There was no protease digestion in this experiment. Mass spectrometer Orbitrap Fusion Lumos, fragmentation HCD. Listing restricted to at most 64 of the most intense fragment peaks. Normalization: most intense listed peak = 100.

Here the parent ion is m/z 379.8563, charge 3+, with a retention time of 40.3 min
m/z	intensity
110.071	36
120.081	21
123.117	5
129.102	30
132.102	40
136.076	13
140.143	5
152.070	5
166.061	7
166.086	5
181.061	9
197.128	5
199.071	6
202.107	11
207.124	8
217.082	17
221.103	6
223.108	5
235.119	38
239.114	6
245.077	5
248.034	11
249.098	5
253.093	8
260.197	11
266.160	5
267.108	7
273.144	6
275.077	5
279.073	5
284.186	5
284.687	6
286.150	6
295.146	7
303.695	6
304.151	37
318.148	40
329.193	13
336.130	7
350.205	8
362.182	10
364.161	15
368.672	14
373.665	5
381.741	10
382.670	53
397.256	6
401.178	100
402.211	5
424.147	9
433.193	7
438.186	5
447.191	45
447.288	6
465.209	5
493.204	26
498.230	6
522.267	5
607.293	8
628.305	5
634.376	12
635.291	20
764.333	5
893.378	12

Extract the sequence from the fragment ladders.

At charge 3+, a precursor m/z of 379.8563 gives a neutral mass of 1136.547 Da.

b ions, from the N-terminus, starting at a proton (1.007):
b2 286.150: +285.143 = possibly E + R, or V + W (order not shown)
b3 401.178: +115.028 = D
b4 498.230: +97.052 = P
b5 635.291: +137.061 = H
b6 764.333: +129.042 = E
b7 893.378: +129.045 = E
From the final b ion to the full peptide (MH+, water subtracted): 226.17 = a gap consistent with L/I + L/I

The steps fix <gap 285.143>DPHEE<gap 226.17>, where a mass stands for residues that they leave open.

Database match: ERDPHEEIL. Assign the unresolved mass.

285.143 = ER (calculated 285.144)
226.17 = IL (calculated 226.168)
The whole peptide comes to 1136.546 Da, against 1136.547 measured.

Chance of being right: 0.99
Labelled peaks:
imm(H): 110.071
y1: 132.102
int PH-CO: 207.124
int PH: 235.119
int HE-CO: 239.114
int HE-H2O: 249.098
int HE: 267.108
b2: 286.150
b5++: 318.148
int PHE: 364.161
b6-H2O++: 373.665
b6++: 382.670
b3: 401.178
b7-H2O++: 438.186
b7++: 447.191
int PHEE: 493.204
b4: 498.230
a5: 607.293
b5: 635.291
b6: 764.333
b7: 893.378